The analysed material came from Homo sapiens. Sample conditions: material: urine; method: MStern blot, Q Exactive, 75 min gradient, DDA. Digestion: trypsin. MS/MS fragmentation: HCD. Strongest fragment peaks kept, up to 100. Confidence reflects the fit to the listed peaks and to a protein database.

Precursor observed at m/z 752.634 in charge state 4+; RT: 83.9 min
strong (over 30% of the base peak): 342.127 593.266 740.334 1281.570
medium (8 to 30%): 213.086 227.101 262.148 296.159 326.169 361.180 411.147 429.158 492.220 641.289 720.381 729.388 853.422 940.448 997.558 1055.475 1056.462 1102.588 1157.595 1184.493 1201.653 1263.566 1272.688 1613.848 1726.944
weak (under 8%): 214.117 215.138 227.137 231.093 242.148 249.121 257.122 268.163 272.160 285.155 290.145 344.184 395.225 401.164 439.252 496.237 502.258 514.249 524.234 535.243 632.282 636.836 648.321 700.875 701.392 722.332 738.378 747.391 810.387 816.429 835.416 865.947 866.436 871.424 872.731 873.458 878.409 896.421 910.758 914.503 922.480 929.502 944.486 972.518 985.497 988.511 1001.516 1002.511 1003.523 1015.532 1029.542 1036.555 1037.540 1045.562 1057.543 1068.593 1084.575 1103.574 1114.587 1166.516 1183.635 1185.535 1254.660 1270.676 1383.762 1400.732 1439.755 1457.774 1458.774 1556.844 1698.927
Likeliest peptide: ETLLQDFRVVAQGVGIPEDSIFTMADR
Match confidence: 0.99
Not ruled out: none
Mods: none | Elemental formula: C132H211N35O43S | Backbone bonds with an ion: 20 of 26 | Order taken from the database: L4-R8, P17-E18, D26-R27
Peak identities: 213.086 (b2-H2O), 214.117 (int(GVG)), 215.138 (int(TL)), 227.101 (int(PE)), 231.093 (b2), 242.148 (int(LQ)), 249.121 (int(FT)), 257.122 (int(AQG)), 268.163 (int(GIP)), 285.155 (int(QGV)), 290.145 (y2), 326.169 (b3-H2O), 342.127 (int(PED)), 344.184 (b3), 361.180 (y3), 429.158 (int(PEDS)), 439.252 (b4-H2O), 492.220 (y4), 502.258 (b8++), 593.266 (y5), 632.282 (y11-H2O++), 636.836 (b11++), 641.289 (y11++), 700.875 (b12++), 720.381 (b13-H2O++), 722.332 (y6-H2O), 729.388 (b13++), 740.334 (y6), 835.416 (y7-H2O), 853.422 (y7), 940.448 (y8), 985.497 (b8-H2O), 1003.523 (b8), 1055.475 (y9), 1084.575 (b9-H2O), 1102.588 (b9), 1166.516 (y10-H2O), 1183.635 (b10-H2O), 1201.653 (b10), 1254.660 (b11-H2O), 1263.566 (y11-H2O), 1272.688 (b11), 1281.570 (y11), 1400.732 (b12), 1439.755 (y26++), 1457.774 (b13), 1458.774 (b13 13C), 1556.844 (b14), 1613.848 (b15), 1726.944 (b16)